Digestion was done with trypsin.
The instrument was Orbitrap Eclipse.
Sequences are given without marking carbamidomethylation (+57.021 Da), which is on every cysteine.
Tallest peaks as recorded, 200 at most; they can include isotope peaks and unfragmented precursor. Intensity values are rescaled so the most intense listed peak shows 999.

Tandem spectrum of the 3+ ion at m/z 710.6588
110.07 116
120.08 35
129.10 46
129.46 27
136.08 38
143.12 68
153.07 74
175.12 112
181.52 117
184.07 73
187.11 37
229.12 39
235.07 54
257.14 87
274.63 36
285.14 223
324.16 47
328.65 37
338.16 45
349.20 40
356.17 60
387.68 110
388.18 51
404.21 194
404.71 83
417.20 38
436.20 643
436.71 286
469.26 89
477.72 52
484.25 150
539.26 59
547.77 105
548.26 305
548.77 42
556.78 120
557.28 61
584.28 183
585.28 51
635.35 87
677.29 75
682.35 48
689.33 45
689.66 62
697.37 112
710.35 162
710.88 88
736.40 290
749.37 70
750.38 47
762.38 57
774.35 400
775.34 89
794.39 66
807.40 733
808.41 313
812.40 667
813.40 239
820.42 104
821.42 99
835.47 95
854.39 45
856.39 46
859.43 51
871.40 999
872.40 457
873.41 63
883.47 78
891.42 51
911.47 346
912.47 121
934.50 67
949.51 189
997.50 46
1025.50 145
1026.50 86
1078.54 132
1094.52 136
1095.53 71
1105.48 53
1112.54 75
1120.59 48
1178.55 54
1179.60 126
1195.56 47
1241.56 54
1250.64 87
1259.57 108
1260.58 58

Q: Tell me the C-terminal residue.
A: Arginine [R].

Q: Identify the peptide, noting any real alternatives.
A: HFALDLDVNSM(ox)PPEPM(ox)ER
Assignment confidence: confident
Not ruled out: -

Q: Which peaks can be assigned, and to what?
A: 871.40 y7, 807.40 y7-CH4SO, 812.40 b7, 436.20 y7(2+), 872.40 y7+i, 774.35 y6, 911.47 b8, 808.41 y7-CH4SO+i, 548.26 y4, 436.71 y7(2+)+i, 813.40 b7+i, 285.14 b2, 404.21 y7-CH4SO(2+), 584.28 b5, 710.35 y6-CH4SO, 484.25 y4-CH4SO, 1025.50 b9, 1094.52 b10-H2O, 912.47 b8+i, 556.78 b10(2+), 110.07 H immonium, 697.37 b6, 175.12 y1, 387.68 y6(2+), 1259.57 b11, 547.77 b10-H2O(2+), 469.26 b4, 257.14 a2, 1026.50 b9+i, 404.71 y7-CH4SO(2+)+i, 883.47 a8, 677.29 y5, 1112.54 b10, 1095.53 b10-H2O+i, 794.39 b7-H2O, 873.41 y7+2i, 689.66 parent-CH4SO(3+)+i, 557.28 b10(2+)+i, 356.17 b3, 1260.58 b11+i, 1241.56 b11-H2O, 235.07 int(SM(ox)), 1105.48 y9, 388.18 y6(2+)+i, 324.16 int(PPE), 689.33 parent-CH4SO(3+), 338.16 b3-H2O, 229.12 int(LD), 274.63 y4(2+), 120.08 F immonium

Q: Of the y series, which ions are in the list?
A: y1, y4, y5, y6, y7 and y9.